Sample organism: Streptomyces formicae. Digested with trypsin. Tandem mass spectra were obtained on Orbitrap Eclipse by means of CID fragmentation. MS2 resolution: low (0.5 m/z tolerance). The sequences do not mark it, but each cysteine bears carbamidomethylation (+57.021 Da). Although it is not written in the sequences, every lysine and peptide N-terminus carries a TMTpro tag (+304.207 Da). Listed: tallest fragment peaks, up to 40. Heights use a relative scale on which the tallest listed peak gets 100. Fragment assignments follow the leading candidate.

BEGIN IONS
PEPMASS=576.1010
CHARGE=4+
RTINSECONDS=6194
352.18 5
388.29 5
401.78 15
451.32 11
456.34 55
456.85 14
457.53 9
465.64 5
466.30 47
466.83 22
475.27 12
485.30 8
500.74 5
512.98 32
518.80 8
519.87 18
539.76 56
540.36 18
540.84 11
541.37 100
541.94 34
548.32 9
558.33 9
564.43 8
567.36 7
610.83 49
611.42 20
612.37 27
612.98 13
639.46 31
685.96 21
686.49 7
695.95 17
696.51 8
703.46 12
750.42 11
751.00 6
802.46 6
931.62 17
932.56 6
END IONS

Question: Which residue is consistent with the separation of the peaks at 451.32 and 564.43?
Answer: That is a gap of 113.11, so it matches leucine or isoleucine (L/I) (residue mass 113.08).

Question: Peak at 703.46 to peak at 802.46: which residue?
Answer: For a gap of 99.00, the match is valine (V), with residue mass 99.07.

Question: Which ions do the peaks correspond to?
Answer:
y7 2+ 541.37
y5 2+ 456.34
b9 2+ 610.83
b6 2+ 466.30
y6 2+ 512.98
b10 2+ 639.46
y9 2+ 612.37
y10 2+ 685.96
b6 931.62
b11 2+ 695.95
b4 703.46
b2 475.27
y11 2+ 750.42
y1 451.32
y2 564.43
b6 isotope 932.56
b5 802.46
y11 3+ 500.74

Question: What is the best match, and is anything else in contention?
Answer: GLEVVEFAAGIPHLLK - 99%